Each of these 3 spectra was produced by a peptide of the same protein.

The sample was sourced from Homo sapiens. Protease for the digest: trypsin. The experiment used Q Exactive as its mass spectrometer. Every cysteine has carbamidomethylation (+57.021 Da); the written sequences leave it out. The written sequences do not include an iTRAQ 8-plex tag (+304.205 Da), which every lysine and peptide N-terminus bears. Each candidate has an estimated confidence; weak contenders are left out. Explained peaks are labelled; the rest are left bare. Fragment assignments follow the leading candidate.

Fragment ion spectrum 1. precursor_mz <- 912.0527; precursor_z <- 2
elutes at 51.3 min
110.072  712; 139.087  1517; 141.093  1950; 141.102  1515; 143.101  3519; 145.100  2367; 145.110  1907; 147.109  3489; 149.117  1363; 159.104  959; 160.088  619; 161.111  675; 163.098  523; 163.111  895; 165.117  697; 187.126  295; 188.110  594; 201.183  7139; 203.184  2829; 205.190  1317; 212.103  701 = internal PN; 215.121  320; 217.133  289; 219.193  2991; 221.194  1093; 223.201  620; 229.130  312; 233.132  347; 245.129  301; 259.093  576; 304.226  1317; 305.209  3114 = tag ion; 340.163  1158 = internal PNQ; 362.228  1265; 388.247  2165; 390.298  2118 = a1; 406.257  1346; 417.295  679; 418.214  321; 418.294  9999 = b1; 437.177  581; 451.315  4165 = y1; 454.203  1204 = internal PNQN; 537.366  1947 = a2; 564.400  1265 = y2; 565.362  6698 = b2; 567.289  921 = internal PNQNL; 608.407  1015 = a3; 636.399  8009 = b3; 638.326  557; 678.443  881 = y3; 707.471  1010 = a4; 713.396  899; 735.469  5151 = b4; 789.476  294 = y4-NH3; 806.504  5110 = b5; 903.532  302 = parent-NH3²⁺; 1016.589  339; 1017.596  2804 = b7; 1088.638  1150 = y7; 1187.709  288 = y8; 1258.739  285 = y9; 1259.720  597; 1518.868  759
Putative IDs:
- LFAVAPNQNLK (secure)

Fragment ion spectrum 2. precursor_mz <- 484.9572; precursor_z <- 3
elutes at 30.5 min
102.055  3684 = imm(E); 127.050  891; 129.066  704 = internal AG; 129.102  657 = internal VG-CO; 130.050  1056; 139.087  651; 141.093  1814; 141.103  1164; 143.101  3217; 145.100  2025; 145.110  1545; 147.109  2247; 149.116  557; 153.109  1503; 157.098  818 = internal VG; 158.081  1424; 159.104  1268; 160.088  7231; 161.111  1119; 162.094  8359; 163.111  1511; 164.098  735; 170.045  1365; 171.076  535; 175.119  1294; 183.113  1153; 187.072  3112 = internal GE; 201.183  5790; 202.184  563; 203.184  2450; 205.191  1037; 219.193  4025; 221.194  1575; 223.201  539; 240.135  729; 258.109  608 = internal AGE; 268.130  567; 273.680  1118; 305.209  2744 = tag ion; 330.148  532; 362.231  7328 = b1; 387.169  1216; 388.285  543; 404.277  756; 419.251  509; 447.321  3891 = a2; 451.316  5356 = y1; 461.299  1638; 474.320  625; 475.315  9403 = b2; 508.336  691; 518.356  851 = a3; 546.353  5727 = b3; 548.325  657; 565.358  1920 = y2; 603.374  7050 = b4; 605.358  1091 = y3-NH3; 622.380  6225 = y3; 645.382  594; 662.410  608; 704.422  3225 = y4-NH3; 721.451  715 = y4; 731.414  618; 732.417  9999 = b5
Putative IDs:
- GLAGEVGNK (secure)

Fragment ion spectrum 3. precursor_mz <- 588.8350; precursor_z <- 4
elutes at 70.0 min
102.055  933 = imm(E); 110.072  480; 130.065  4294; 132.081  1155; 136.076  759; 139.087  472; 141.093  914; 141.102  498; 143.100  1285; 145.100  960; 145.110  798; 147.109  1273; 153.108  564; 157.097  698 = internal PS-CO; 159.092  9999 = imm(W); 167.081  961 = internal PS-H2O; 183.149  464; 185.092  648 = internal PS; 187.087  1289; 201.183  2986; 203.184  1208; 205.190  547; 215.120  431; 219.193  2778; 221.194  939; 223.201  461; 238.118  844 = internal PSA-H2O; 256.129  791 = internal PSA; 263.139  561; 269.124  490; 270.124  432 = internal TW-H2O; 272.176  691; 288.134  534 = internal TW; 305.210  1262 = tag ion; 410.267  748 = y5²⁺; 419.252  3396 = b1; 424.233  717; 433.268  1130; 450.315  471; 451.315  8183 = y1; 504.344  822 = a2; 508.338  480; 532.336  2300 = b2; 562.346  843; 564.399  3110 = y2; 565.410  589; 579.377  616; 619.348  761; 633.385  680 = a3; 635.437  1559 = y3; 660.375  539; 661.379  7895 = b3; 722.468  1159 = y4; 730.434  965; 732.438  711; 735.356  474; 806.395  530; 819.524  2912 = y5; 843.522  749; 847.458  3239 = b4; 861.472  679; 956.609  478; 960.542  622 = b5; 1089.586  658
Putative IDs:
- NLEWIAGGTWTPSALK (secure)

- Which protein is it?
  Collagen alpha-2(VI) chain (COL6A2, P12110).

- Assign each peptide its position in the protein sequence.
  LFAVAPNQNLK (187-197), GLAGEVGNK (454-462), NLEWIAGGTWTPSALK (693-708).

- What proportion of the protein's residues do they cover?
  Coverage: 36 of 1019 residues, 4%.